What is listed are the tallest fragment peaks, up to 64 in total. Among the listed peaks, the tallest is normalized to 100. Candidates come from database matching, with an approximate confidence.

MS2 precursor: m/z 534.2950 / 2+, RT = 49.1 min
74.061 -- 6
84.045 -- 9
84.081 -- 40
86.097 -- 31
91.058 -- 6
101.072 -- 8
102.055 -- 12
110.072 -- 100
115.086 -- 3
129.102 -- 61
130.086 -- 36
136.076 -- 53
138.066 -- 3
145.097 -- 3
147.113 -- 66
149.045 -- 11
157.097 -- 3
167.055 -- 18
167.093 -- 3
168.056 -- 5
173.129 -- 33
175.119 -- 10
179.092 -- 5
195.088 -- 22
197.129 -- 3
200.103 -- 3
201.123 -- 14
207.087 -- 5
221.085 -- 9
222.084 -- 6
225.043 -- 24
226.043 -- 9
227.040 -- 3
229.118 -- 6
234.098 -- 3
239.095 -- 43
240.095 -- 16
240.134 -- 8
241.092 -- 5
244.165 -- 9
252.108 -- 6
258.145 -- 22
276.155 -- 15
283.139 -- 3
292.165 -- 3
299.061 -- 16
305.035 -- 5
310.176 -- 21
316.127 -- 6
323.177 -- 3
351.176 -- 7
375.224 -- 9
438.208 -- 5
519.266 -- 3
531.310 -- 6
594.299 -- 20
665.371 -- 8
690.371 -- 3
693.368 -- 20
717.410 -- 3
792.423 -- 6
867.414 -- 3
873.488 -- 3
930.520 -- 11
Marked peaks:
147.113,y1
276.155,y2
375.224,y3
531.310,y5
717.410,y7
873.488,y9
930.520,y10
195.088,b2
252.108,b3
351.176,b4
438.208,b5
594.299,b7
693.368,b8
792.423,b9
129.102,y1-H2O
130.086,y1-NH3
258.145,y2-H2O
234.098,b3-H2O
519.266,b6-H2O
167.093,a2
665.371,a8
84.045,Imm-E-H2O
84.081,Imm-K-NH3
102.055,Imm-E
110.072,Imm-H
Sequences that fit: {"HGGVSVGVVEK": "99%"}
Modifications: none
Molecular formula: C46H78N14O15
Matched intensity: 54%
Bonds covered: 10 of 10
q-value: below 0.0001
Precursor neutral mass: 1066.575 Da
Residues whose order the peaks leave open: none

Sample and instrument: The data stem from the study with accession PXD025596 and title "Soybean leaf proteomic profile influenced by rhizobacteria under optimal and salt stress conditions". Organism of origin: Glycine max. The protease used was trypsin. MS instrument: Q Exactive HF.